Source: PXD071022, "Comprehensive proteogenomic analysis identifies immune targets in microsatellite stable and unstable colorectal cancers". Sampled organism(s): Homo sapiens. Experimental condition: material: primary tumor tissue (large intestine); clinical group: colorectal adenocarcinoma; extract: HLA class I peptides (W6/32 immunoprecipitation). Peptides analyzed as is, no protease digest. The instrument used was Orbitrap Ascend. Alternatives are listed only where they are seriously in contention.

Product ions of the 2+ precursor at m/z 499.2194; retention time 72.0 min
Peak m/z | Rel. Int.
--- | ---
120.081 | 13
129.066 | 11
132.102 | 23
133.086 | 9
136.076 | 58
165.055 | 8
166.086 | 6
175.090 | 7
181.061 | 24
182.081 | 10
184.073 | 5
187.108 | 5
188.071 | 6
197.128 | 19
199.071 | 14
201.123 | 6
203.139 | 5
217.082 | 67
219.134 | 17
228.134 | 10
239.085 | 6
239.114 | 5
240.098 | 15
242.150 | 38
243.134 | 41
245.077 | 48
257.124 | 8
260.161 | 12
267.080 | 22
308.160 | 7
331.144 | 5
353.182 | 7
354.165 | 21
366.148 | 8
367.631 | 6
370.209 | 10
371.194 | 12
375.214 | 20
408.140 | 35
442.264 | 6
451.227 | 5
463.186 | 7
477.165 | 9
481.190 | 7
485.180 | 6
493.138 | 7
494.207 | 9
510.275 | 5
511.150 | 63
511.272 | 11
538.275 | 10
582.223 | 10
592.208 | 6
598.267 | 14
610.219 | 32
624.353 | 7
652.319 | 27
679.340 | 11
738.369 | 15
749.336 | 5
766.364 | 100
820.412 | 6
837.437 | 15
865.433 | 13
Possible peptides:
  DEYCVQQL 0.99
Molecular formula: C42H64N10O16S; Calculated monoisotopic mass: 996.4222 Da; Intensity explained: 46%; Bonds covered: 6 of 7; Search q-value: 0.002; Observed mass: 996.424 Da; Order not shown by the fragments: D1-E2
Fragment annotation: 132.102: y1; 260.161: y2; 245.077: b2; 408.140: b3; 511.150: b4; 610.219: b5; 242.150: y2-H2O; 243.134: y2-NH3; 370.209: y3-H2O; 371.194: y3-NH3; 493.138: b4-H2O; 592.208: b5-H2O; 217.082: a2; 582.223: a5; 331.144: internal CVQ; 366.148: internal YCV; 494.207: internal YCVQ; 136.076: Y immonium